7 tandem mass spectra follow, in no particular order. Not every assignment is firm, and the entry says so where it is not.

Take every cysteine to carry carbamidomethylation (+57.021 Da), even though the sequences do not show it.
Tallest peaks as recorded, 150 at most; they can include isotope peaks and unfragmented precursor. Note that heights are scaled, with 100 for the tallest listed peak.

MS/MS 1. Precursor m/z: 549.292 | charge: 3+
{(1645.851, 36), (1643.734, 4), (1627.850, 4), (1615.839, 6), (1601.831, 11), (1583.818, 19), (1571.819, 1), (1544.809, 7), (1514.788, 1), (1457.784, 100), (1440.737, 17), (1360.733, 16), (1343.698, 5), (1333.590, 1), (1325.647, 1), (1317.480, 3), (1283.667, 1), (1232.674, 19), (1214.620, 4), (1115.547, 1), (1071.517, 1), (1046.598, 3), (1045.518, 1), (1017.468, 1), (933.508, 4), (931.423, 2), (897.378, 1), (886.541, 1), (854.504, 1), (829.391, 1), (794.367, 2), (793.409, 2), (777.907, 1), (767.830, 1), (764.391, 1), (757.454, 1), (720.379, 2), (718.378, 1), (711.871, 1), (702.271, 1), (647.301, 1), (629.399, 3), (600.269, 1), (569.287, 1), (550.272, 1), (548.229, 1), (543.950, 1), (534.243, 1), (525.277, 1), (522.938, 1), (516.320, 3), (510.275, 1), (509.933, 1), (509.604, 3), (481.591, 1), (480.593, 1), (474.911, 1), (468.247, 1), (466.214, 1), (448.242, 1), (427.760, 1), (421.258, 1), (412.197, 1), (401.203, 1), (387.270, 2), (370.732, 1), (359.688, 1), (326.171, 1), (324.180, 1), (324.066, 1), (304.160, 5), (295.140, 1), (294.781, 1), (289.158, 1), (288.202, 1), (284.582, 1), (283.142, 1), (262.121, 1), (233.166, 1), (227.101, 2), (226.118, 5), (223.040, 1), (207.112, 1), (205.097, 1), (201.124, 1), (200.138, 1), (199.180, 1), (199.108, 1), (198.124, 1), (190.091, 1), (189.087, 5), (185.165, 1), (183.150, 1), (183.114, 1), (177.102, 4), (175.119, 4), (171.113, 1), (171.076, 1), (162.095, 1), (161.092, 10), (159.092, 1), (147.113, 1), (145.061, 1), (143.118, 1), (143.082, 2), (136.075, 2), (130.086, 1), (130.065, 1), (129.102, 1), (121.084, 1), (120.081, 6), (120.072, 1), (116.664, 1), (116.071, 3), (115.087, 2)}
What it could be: not identified
Measured neutral mass: 1644.854 Da

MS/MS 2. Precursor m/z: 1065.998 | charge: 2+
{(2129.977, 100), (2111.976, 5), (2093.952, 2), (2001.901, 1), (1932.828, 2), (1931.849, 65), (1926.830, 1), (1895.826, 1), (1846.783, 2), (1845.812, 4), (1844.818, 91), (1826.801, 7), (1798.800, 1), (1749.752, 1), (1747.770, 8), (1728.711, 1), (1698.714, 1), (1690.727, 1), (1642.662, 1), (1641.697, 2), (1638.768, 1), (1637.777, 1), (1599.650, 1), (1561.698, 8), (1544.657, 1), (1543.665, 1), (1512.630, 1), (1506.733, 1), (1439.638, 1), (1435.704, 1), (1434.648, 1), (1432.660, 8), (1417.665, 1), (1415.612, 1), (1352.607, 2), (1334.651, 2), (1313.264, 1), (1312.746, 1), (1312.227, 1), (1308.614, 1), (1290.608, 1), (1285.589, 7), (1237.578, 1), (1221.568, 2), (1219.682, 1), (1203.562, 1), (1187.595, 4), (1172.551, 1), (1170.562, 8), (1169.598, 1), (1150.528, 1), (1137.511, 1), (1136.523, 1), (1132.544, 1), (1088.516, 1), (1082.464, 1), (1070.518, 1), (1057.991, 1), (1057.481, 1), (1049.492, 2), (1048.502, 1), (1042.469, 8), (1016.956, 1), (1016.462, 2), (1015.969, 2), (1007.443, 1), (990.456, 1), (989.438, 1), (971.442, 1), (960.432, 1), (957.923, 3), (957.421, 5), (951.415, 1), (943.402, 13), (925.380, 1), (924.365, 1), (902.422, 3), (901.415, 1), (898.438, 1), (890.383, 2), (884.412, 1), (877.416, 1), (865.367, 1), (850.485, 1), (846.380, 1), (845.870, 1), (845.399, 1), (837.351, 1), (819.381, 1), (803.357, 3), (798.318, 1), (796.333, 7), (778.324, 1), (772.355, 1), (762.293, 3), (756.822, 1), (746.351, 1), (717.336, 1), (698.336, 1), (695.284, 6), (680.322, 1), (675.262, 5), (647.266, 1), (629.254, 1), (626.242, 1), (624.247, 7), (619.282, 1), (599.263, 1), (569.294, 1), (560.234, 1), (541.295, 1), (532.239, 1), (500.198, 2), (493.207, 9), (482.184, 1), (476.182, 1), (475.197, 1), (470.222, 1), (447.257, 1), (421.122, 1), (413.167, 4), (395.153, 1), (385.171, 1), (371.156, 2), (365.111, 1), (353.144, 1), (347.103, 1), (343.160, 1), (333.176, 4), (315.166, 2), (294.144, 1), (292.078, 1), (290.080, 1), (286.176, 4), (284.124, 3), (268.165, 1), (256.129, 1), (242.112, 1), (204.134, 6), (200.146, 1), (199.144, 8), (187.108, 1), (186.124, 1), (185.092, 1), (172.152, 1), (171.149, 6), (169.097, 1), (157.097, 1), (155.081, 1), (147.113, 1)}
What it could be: {"VVSPGEEFDKVFTAMCEGK picked at isotope +1": "very high"}
Share of listed intensity explained: 87%
Measured neutral mass: 2129.981 Da (M+1 peak)
Ion assignments: 147.113 [y1+], 155.081 [internal PG], 157.097 [internal SP-CO], 171.149 [a2+], 172.152 [a2+ iso1], 185.092 [internal SP], 186.124 [y2-H2O+], 187.108 [y2-NH3+], 199.144 [b2+], 200.146 [b2+ iso1], 204.134 [y2+], 242.112 [internal SPG], 268.165 [b3-H2O+], 284.124 [internal PGE], 286.176 [b3+], 290.080 [internal CE], 292.078 [internal MC], 315.166 [y3-H2O+], 333.176 [y3+], 347.103 [internal CEG], 371.156 [internal SPGE], 413.167 [internal PGEE], 421.122 [internal MCE], 475.197 [y4-H2O+], 476.182 [y4-NH3+], 493.207 [y4+], 541.295 [a6+], 560.234 [internal PGEEF], 569.294 [b6+], 624.247 [y5+], 675.262 [internal PGEEFD], 680.322 [b7-H2O+], 695.284 [y6+], 698.336 [b7+], 772.355 [y13-H2O++], 778.324 [y7-H2O+], 796.333 [y7+], 845.399 [b8+], 845.870 [y14++], 943.402 [y8+], 957.421 [y17-H2O++], 957.923 [y17-H2O++ iso1], 960.432 [b9+], 1007.443 [y18-NH3++], 1015.969 [y18++], 1016.462 [y18++ iso1], 1016.956 [y18++ iso2], 1042.469 [y9+], 1070.518 [b10-H2O+], 1088.516 [b10+], 1170.562 [y10+], 1187.595 [b11+], 1285.589 [y11+], 1334.651 [b12+], 1432.660 [y12+], 1435.704 [b13+], 1506.733 [b14+], 1561.698 [y13+], 1637.777 [b15+], 1638.768 [b15+ iso1], 1747.770 [y15+], 1826.801 [y16-H2O+], 1844.818 [y16+], 1845.812 [y16+ iso1], 1931.849 [y17+], 2129.977 [parent+]

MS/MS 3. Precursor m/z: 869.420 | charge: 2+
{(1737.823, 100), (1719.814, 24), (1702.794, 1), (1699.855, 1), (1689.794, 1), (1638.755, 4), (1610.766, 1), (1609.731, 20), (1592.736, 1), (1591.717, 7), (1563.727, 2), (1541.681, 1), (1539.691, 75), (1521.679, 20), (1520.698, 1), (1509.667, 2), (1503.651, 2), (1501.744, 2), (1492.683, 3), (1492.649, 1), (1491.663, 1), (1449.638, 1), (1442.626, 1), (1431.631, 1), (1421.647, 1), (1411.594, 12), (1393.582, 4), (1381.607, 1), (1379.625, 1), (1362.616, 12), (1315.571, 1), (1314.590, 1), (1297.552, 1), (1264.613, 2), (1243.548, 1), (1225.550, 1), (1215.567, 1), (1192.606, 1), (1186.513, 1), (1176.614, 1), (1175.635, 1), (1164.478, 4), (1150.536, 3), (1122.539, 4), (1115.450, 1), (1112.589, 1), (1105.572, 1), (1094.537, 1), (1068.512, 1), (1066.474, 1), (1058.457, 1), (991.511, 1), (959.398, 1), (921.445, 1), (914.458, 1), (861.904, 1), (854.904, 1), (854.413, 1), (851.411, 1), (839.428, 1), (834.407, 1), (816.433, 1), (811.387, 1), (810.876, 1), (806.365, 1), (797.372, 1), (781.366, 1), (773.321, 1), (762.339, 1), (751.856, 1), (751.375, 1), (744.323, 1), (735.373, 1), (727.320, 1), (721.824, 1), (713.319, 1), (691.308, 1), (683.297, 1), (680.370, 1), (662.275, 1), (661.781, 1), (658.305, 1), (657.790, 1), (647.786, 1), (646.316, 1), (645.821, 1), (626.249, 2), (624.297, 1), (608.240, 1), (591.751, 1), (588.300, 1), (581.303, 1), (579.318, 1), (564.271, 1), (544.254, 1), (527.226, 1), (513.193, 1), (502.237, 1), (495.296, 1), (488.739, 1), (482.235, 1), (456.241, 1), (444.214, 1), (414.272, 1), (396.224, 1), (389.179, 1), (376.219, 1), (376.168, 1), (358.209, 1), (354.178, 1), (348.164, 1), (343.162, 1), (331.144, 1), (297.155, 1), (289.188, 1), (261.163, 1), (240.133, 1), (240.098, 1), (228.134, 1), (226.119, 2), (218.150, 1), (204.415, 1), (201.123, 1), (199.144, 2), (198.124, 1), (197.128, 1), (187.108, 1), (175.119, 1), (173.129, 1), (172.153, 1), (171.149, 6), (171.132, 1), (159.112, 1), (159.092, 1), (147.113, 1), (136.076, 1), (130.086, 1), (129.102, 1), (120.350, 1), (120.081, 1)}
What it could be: {"VVPQAGQVWFPDSAAK with a potassium ion in place of a proton (+37.956 Da); the site is not settled": "high"}
Measured neutral mass: 1736.825 Da
Ion assignments: 120.081 [F immonium], 129.102 [y1-H2O+], 130.086 [y1-NH3+], 147.113 [y1+], 159.092 [W immonium], 171.149 [a2+], 172.153 [a2+ iso1], 197.128 [internal VP], 198.124 [internal PQ-CO], 199.144 [b2+], 201.123 [y2-NH3+], 218.150 [y2+], 226.119 [internal PQ], 228.134 [internal QV], 289.188 [y3+], 297.155 [internal PQA], 354.178 [internal PQAG], 358.209 [y4-H2O+], 376.219 [y4+], 396.224 [internal VPQA], 482.235 [internal PQAGQ], 495.296 [b5+], 581.303 [internal PQAGQV], 608.240 [y6-H2O+], 626.249 [y6+], 657.790 [y12++], 680.370 [b7+], 713.319 [y13-NH3++], 721.824 [y13++], 773.321 [y7+], 810.876 [y15-H2O++], 959.398 [y8+], 1058.457 [y9+], 1112.589 [b10+], 1186.513 [y10+], 1192.606 [b11-NH3+], 1225.550 [y11-H2O+], 1243.548 [y11+], 1297.552 [y12-NH3+], 1314.590 [y12+], 1362.616 [b12+], 1421.647 [a13+], 1431.631 [b13-H2O+], 1442.626 [y13+], 1449.638 [b13+], 1492.683 [a14+], 1503.651 [b14-NH3+], 1520.698 [b14+], 1521.679 [y14-H2O+], 1539.691 [y14+], 1563.727 [a15+], 1591.717 [b15+], 1638.755 [y15+], 1737.823 [parent+]

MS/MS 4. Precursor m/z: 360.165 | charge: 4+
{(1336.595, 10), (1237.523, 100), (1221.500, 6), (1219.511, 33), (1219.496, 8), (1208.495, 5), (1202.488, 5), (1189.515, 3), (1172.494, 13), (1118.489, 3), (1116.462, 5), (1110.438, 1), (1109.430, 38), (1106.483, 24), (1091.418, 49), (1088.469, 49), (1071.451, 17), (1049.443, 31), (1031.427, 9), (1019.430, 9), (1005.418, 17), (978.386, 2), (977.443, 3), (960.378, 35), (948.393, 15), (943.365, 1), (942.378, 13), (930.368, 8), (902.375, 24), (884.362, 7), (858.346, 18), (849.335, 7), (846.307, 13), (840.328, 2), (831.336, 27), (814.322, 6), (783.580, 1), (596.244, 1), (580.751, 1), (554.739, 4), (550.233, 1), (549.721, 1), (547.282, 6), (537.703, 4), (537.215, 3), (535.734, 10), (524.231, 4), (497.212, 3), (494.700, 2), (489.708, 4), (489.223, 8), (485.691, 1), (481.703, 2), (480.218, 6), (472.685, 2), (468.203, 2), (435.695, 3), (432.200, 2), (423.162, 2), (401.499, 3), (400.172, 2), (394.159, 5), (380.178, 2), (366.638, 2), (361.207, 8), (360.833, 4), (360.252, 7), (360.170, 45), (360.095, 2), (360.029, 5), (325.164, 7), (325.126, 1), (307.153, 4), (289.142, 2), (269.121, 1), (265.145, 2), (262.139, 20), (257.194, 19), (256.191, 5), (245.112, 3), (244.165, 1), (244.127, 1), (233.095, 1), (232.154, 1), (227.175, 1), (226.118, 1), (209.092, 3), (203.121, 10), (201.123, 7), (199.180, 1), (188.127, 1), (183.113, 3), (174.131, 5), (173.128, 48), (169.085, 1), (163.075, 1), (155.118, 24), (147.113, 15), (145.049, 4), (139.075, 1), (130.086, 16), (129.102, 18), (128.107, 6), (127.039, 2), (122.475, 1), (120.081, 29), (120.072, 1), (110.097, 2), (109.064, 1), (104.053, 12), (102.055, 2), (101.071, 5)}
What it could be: not identified
Measured neutral mass: 1436.631 Da

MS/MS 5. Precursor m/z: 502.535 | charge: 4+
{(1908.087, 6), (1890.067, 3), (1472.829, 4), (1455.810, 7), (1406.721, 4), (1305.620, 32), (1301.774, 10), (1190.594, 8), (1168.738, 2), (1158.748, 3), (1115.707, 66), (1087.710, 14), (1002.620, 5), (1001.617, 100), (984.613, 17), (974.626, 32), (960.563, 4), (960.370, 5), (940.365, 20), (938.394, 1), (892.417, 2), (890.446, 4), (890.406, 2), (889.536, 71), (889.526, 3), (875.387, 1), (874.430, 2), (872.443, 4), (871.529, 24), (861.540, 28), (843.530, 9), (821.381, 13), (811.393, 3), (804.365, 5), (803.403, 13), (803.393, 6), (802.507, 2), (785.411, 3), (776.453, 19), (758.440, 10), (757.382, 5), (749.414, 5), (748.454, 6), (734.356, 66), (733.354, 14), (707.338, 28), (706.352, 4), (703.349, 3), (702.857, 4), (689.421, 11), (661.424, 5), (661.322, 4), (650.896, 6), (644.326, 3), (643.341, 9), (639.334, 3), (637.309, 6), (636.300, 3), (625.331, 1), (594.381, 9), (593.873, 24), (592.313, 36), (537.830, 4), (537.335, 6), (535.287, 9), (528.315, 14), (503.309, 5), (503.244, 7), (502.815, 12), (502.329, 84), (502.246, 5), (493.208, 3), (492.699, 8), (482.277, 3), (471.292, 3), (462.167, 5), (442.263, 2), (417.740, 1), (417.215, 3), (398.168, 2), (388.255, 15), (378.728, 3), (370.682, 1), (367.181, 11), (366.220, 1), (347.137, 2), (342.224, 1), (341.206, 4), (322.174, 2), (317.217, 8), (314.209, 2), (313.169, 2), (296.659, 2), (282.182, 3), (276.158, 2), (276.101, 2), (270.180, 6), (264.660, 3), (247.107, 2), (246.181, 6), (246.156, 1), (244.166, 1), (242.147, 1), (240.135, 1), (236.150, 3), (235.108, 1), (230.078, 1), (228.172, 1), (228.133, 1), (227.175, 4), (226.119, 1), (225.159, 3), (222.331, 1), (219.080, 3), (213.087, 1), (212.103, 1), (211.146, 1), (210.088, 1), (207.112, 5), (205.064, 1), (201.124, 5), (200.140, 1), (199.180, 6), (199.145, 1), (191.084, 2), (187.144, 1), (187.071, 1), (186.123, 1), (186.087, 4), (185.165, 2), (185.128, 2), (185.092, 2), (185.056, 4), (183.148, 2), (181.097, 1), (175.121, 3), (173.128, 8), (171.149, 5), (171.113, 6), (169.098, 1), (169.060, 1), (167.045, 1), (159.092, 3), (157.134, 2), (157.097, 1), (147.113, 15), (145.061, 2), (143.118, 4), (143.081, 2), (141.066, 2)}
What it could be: {"GKRPIHSILIANN[+0.9840]GM[+15.9949]AAVK": "very high"}
Share of listed intensity explained: 42%
Measured neutral mass: 2006.111 Da
Ion assignments: 147.113 [y1+], 169.098 [b2-NH3+], 186.123 [b2+], 228.172 [y2-H2O+], 246.181 [y2+], 264.660 [y6-CH4SO++], 276.101 [internal GM[+15.9949]A], 296.659 [y6++], 314.209 [internal SIL], 317.217 [y3+], 342.224 [b3+], 347.137 [internal GM[+15.9949]AA], 388.255 [y4+], 471.292 [y5-CH4SO+], 528.315 [y6-CH4SO+], 535.287 [y5+], 592.313 [y6+], 593.873 [b11++], 594.381 [b11++ iso1], 643.341 [y7-CH4SO+], 650.896 [b12++], 661.424 [a6+], 689.421 [b6+], 707.338 [y7+], 748.454 [a7+], 757.382 [y8-CH4SO+], 758.440 [b7-H2O+], 776.453 [b7+], 821.381 [y8+], 861.540 [a8+], 871.529 [b8-H2O+], 875.387 [y9-NH3+], 889.536 [b8+], 892.417 [y9+], 984.613 [b9-H2O+], 1087.710 [a10+], 1115.707 [b10+], 1168.738 [b11-H2O+], 1455.810 [b14-NH3+], 1472.829 [b14+]

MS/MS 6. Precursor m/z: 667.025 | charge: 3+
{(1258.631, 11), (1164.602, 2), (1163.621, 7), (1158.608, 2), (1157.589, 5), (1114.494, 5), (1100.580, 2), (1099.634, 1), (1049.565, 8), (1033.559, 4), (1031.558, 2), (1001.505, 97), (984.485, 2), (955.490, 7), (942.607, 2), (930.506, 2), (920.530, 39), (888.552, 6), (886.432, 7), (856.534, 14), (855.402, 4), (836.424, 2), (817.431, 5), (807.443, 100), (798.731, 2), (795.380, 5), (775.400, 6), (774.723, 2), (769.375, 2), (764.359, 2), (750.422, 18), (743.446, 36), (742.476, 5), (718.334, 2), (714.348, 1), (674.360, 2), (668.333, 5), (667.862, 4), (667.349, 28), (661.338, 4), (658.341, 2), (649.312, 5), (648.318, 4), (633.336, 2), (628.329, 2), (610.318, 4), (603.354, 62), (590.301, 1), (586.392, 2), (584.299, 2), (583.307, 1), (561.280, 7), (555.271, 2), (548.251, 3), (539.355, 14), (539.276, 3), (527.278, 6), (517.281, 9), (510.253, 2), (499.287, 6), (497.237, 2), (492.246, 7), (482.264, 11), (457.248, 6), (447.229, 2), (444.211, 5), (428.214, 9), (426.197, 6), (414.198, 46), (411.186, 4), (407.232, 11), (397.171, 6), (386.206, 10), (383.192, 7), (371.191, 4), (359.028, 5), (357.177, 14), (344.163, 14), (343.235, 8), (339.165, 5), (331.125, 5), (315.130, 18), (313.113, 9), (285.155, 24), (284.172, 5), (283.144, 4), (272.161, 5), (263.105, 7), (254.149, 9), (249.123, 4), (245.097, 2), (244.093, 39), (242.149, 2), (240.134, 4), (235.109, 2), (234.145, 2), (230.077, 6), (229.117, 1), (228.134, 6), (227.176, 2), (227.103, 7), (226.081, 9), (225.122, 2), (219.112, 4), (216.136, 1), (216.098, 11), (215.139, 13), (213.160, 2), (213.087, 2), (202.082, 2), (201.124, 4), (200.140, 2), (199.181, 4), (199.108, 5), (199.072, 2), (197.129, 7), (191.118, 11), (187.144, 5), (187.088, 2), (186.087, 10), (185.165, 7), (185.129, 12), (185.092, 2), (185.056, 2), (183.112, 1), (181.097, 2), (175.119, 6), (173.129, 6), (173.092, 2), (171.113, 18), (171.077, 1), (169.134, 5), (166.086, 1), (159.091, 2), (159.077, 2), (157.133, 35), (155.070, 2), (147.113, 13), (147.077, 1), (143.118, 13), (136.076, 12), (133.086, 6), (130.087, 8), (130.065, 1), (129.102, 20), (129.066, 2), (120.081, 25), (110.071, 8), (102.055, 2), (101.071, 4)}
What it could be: {"ALNDTIITGVPT[+27.9949]TINYHK": "moderate", "ALNDTIITGVPTT[+27.9949]INYHK": "very low"}
Measured neutral mass: 1998.053 Da
Ion assignments for the first candidate: 110.071 [H immonium], 129.102 [y1-H2O+], 130.087 [y1-NH3+], 136.076 [Y immonium], 147.113 [y1+], 157.133 [a2+], 185.129 [b2+], 254.149 [internal GVP], 272.161 [internal ITG], 284.172 [y2+], 313.113 [internal NDT-H2O], 331.125 [internal NDT], 383.192 [internal GVPT[+27.9949]], 386.206 [a4+], 397.171 [b4-NH3+], 414.198 [b4+], 444.211 [y7-NH3++], 447.229 [y3+], 492.246 [y8-H2O++], 497.237 [b5-H2O+], 561.280 [y4+], 610.318 [b6-H2O+], 628.329 [b6+], 661.338 [parent-NH3+++], 674.360 [y5+], 775.400 [y6+], 886.432 [y7-H2O+], 955.490 [y17-H2O++], 984.485 [y8-NH3+], 1001.505 [y8+], 1100.580 [y9+], 1157.589 [y10+], 1258.631 [y11+]

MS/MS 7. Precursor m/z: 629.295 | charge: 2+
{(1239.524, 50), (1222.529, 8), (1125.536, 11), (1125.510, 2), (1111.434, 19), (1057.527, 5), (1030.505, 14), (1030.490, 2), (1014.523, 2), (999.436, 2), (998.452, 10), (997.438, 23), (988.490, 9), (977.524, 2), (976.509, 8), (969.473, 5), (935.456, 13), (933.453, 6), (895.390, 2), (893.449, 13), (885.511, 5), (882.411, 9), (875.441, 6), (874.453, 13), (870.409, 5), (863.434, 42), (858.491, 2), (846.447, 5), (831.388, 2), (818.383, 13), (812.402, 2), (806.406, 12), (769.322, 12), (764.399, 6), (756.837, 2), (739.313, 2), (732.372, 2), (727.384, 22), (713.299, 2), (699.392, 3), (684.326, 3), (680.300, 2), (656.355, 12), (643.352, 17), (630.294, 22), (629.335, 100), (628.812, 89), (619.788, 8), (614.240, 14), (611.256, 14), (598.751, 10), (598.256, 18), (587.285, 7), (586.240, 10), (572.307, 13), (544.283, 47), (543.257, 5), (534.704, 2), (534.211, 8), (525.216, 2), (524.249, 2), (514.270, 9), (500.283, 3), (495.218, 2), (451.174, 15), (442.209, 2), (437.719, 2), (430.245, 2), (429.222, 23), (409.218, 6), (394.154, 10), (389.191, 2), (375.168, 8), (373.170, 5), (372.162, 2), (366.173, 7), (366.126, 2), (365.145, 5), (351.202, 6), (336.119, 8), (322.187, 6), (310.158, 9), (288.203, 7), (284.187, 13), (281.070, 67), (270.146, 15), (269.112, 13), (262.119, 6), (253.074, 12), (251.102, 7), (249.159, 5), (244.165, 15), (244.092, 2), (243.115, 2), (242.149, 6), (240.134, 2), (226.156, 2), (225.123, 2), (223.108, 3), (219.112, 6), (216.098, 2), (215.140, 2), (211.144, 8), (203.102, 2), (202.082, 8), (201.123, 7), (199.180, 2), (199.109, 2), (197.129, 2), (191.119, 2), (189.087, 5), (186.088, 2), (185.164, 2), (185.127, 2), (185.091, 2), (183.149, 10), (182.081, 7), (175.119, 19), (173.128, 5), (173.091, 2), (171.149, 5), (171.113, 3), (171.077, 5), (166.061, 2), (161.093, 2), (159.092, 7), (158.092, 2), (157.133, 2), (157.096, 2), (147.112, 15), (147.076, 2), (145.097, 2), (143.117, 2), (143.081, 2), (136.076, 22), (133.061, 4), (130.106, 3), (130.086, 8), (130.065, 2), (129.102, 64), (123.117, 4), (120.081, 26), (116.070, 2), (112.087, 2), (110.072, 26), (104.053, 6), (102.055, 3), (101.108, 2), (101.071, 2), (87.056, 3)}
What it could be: {"MKDINMDSFR picked at isotope +1": "high"}
Share of listed intensity explained: 10%
Measured neutral mass: 1256.575 Da (M+1 peak)
Ion assignments: 87.056 [N immonium], 101.108 [K immonium], 104.053 [M immonium], 112.087 [R-NH3 immonium], 120.081 [F immonium], 158.092 [y1-NH3+], 175.119 [y1+], 243.115 [b2-NH3+], 322.187 [y2+], 375.168 [b3+], 409.218 [y3+], 524.249 [y4+], 619.788 [parent-H2O++], 769.322 [y6+], 882.411 [y7+], 997.438 [y8+], 1125.536 [y9+]

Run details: Taxonomy: Arabidopsis thaliana. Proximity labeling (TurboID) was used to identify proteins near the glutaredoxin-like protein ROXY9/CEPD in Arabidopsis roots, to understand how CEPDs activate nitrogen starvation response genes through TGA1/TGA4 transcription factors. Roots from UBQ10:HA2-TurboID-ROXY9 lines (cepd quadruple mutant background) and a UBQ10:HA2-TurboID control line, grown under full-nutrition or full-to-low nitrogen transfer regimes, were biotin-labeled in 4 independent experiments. Protease for the digest: trypsin. Instrument for these spectra: Q Exactive HF. Peaks come from MaxQuant's processed lists, in which most multiply charged fragments are given as 1+.